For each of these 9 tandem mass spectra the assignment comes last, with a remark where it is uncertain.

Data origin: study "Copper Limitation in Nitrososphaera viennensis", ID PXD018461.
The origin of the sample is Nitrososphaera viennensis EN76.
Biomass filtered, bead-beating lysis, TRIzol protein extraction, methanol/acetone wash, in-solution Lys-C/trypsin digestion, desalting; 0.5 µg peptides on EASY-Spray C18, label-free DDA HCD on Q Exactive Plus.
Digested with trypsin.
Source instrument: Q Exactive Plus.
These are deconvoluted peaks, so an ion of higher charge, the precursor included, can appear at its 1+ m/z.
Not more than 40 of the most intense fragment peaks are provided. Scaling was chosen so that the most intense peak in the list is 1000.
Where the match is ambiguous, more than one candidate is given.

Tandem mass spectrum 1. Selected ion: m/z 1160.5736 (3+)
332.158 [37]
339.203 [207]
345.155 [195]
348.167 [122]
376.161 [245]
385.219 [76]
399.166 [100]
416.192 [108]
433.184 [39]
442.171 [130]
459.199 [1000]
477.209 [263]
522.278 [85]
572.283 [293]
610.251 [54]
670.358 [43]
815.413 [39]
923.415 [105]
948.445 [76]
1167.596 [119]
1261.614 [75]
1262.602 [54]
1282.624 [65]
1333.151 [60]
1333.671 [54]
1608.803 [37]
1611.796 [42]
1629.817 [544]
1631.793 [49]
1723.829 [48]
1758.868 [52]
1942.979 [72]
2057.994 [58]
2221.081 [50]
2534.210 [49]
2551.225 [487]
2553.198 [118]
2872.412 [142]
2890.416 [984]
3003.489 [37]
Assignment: unassigned
Measured neutral mass: 3478.699 Da

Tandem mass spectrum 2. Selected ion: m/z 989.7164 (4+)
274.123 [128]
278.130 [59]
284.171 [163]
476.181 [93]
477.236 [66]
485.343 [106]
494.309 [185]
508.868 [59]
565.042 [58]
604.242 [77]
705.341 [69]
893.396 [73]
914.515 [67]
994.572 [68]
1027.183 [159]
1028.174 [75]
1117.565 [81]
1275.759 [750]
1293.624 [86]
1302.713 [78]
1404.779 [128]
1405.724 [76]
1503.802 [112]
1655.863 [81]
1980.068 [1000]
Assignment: unidentified
Measured neutral mass: 3954.836 Da

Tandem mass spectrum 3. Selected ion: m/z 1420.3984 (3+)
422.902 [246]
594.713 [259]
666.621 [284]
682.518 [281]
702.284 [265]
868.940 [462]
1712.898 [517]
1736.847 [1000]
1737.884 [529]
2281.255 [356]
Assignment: VLETIKDDLAC[+57.0215]VIIEPVLGGAGC[+57.0215]VPPAKGYLEGLQEFC[+57.0215]K
Match confidence: 0.60
Measured neutral mass: 4258.173 Da
Fragment matches:
- y15, 1736.847
- y15(2+), 868.940
- b15, 1712.898

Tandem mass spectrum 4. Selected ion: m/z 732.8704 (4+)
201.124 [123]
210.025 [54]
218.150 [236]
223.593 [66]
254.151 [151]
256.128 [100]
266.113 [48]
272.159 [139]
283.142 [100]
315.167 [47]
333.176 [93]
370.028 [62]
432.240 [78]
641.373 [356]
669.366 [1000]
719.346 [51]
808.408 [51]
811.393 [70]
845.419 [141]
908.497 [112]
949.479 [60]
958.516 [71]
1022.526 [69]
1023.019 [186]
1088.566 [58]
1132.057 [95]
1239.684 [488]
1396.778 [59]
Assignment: ALSINPASMFELAQEMQKLEHQVDAK
Match confidence: 0.60
Measured neutral mass: 2927.452 Da
Fragment matches:
- y2, 218.150
- y3, 333.176
- y4, 432.240
- y17(2+), 1022.526
- b3, 272.159
- y2-17, 201.124
- y3-18, 315.167
- y7-18, 808.408
- b3-18, 254.151
- internal PAS, 256.128

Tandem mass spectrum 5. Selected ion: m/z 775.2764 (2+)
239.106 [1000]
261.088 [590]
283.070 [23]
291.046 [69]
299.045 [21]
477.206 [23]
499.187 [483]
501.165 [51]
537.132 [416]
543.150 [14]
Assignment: none found
Measured neutral mass: 1548.538 Da

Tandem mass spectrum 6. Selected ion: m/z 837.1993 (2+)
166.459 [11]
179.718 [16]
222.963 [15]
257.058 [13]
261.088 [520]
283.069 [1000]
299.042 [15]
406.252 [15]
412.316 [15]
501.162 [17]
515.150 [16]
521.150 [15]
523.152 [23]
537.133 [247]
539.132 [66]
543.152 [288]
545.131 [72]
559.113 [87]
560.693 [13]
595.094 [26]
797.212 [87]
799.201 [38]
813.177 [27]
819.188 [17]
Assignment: unidentified
Measured neutral mass: 1672.384 Da

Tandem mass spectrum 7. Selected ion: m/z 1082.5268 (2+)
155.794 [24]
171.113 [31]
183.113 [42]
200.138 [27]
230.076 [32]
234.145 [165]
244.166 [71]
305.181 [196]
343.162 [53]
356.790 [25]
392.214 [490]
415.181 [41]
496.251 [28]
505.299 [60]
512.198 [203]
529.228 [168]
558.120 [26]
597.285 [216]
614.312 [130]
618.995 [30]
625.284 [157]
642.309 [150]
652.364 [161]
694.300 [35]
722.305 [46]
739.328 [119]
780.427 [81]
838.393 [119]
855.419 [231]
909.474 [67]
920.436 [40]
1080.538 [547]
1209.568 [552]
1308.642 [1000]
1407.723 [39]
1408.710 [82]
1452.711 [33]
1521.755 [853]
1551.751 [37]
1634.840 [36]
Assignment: not identified
Measured neutral mass: 2163.039 Da

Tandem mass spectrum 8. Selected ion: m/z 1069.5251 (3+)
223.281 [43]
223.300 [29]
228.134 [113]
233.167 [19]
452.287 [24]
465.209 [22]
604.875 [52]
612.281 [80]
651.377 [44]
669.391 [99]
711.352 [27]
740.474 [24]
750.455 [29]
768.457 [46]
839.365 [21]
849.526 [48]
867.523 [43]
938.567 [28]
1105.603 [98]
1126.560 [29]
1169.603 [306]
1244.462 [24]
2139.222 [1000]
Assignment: LNVDDNQGVAMRYDVYAIPTFIVFM[+15.9949]NGK
Match confidence: 0.60
Measured neutral mass: 3205.553 Da
Fragment matches:
- y4, 465.209
- y5, 612.281
- y6, 711.352
- y10, 1169.603
- y19(2+), 1126.560
- b2, 228.134
- y10-64, 1105.603
- b8-17, 839.365

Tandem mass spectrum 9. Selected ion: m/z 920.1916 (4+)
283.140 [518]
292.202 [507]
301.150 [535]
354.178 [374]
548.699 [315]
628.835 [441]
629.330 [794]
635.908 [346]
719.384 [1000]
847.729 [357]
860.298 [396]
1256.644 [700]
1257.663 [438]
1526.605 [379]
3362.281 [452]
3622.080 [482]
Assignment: AGATATMPVMDAFWGDRMGQLVDPFGHVWSVATR
Match confidence: 0.60
Measured neutral mass: 3676.737 Da
Fragment matches:
- y6, 719.384
- y11, 1256.644
- y11(2+), 628.835
- b4, 301.150
- b4-18, 283.140
- b5-18, 354.178